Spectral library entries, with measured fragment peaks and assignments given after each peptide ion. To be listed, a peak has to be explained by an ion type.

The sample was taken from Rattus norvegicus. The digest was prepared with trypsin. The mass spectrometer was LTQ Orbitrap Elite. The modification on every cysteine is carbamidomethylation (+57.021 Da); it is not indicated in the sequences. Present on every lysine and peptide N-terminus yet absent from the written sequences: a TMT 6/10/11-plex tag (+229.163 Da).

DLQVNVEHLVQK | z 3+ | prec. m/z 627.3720
101.07   24 (imm. Q)
102.05   47 (imm. E)
110.07   999 (imm. H)
186.12   43 (int(VN-CO))
214.12   61 (int(VN))
223.16   91 (int(HL-CO))
230.17   255 (cleaved tag)
239.11   36 (int(EH-CO))
249.10   62 (int(EH-H2O))
251.15   120 (int(HL))
267.11   78 (int(EH))
343.16   26 (int(NVE))
345.20   88 (b1)
350.22   26 (int(HLV))
366.18   24 (int(VEH))
376.28   322 (y1)
380.19   33 (int(EHL))
427.28   90 (y5++)
430.28   28 (a2)
458.28   103 (b2)
482.79   24 (y6-H2O++)
486.32   22 (y2-H2O)
487.30   60 (y2-NH3)
504.33   529 (y2)
558.35   26 (a3)
574.30   36 (b8-NH3++)
582.81   290 (b8++)
586.34   450 (b3)
603.40   725 (y3)
639.36   48 (b9++)
657.41   44 (a4)
685.41   279 (b4)
716.49   400 (y4)
771.46   37 (a5)
799.45   484 (b5)
853.55   121 (y5)
870.53   49 (a6)
898.52   225 (b6)
999.57   32 (a7)
1010.54   47 (b7-NH3)
1027.56   528 (b7)
How sure: 0.99

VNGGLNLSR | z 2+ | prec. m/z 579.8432
112.09   70 (imm. R-NH3)
158.09   119 (y1-NH3)
175.12   457 (y1)
228.13   118 (int(GGL))
229.09   41 (int(NGG))
230.17   999 (cleaved tag)
245.12   133 (y2-NH3)
262.15   62 (y2)
301.24   159 (a1)
329.24   137 (b1)
342.18   44 (int(NGGL))
375.23   45 (y3)
443.28   58 (b2)
472.25   61 (y4-NH3)
500.30   48 (b3)
557.32   232 (b4)
570.84   128 (precursor-H2O++)
642.42   102 (a5)
670.41   217 (b5)
716.40   95 (y7)
756.46   42 (a6)
784.45   378 (b6)
813.42   88 (y8-NH3)
830.45   242 (y8)
897.54   75 (b7)
How sure: 0.99

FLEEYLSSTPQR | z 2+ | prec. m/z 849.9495
136.08   159 (imm. Y)
175.12   501 (y1)
198.12   55 (int(PQ-CO))
226.12   234 (int(PQ))
230.17   999 (cleaved tag)
286.15   100 (y2-NH3)
349.24   405 (a1)
377.24   460 (b1)
383.20   583 (y3-NH3)
400.23   295 (y3)
462.33   126 (a2)
490.32   344 (b2)
501.28   111 (y4)
588.32   81 (y5)
619.36   227 (b3)
675.35   127 (y6)
748.41   370 (b4)
788.44   142 (y7)
911.47   397 (b5)
951.49   261 (y8)
1024.56   208 (b6)
1080.53   263 (y9)
1093.59   71 (b7-H2O)
1496.78   87 (a11)
1524.80   70 (b11)
How sure: 0.99

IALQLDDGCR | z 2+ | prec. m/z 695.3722
175.12   177 (y1)
230.17   999 (cleaved tag)
315.26   174 (a1)
343.25   225 (b1)
386.30   53 (a2)
392.17   332 (y3)
414.29   176 (b2)
507.20   141 (y4)
527.38   86 (b3)
655.43   76 (b4)
998.58   80 (b7)
How sure: 0.99

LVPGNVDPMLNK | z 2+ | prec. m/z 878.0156
230.17   937 (cleaved tag)
315.26   351 (a1)
343.25   999 (b1)
368.19   69 (int(VPGN))
376.28   295 (y1)
414.33   134 (a2)
442.32   788 (b2)
483.22   133 (int(PGNVD))
490.32   235 (y2)
603.41   98 (y3)
710.45   68 (b5)
831.50   703 (y5)
924.53   155 (b7)
How sure: 0.99